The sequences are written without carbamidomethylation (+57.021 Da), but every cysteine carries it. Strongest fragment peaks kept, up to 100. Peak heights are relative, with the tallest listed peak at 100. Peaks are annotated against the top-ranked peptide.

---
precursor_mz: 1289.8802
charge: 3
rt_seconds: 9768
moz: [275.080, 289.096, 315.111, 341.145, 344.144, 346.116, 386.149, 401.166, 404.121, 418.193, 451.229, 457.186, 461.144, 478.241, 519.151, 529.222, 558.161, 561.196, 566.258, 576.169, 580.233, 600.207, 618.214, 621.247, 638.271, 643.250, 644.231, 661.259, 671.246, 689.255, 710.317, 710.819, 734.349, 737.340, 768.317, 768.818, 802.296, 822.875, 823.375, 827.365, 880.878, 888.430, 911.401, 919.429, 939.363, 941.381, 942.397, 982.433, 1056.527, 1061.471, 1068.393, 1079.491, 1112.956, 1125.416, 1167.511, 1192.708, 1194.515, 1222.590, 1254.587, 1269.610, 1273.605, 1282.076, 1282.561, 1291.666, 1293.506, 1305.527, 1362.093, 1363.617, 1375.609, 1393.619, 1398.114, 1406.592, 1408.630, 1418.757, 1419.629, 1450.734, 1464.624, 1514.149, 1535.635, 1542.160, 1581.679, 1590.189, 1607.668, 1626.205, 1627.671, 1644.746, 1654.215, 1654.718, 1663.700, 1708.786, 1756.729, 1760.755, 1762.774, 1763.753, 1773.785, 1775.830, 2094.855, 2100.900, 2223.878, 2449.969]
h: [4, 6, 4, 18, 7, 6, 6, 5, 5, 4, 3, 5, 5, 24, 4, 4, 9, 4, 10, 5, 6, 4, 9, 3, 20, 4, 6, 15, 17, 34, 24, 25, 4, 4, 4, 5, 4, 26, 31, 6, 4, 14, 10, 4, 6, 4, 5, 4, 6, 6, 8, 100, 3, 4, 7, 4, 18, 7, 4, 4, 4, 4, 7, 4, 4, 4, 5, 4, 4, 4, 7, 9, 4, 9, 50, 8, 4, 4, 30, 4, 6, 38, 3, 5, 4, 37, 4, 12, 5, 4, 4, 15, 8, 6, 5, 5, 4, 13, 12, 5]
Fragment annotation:
ion	m/z
y4+	478.24
y5+ +C	638.27
y6+ +V	737.34
y8+ +SS	911.40
y9+ +A	982.43
y10+ +P	1079.49
y11+ +D	1194.52
y13+ +PQ	1419.63
y13++	710.32
y15+ +PQ	1644.75
y15++	822.88
y16+ +E	1773.79
y25++	1282.08
y26++ +C	1362.09
y31++	1590.19
y33++ +GA	1654.22
b3+ +DDI	344.14
b4+ +G	401.17
b5+ +C	561.20
b6+ +G	618.21
b7+ +A	689.26
b22+	2094.86
b23+ +E	2223.88
y5-NH3+	621.25
y31-NH3++	1581.68
b6-H2O+	600.21
b7-H2O+	671.25
a7+	661.26
internal-GCG	275.08
internal-CGA	289.10
internal-PGC	315.11
internal-PQD	341.15
internal-GCGA	346.12
internal-CPQ	386.15
internal-PQPQ	451.23
internal-PGCAA	457.19
internal-PQPQD	566.26
y13++ isotope	710.82
y15++ isotope	823.38
y33++ isotope	1654.72
Top hit: DDIGCGAPGCAACGGAHEGPALEPQPQDPASSVCPQPH
Certainty: high
Mass error: +1.2 ppm; Explained intensity: 64%; Bond coverage: 17 of 37; Protein match: Exosome complex exonuclease RRP44 (DIS3, Q9Y2L1); Position in protein: 27-64; Measured neutral mass: 3866.619 Da; Order not fixed by the main ion series: D1-I3, P8-A12, G14-L22, P24-Q25, P26-Q27, P35-H38

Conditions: The material is from Homo sapiens. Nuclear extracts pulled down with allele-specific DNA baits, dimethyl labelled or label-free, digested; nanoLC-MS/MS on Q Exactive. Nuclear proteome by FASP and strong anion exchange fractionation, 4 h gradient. The sample: strain: LoVo. The peptide ions were fragmented by HCD.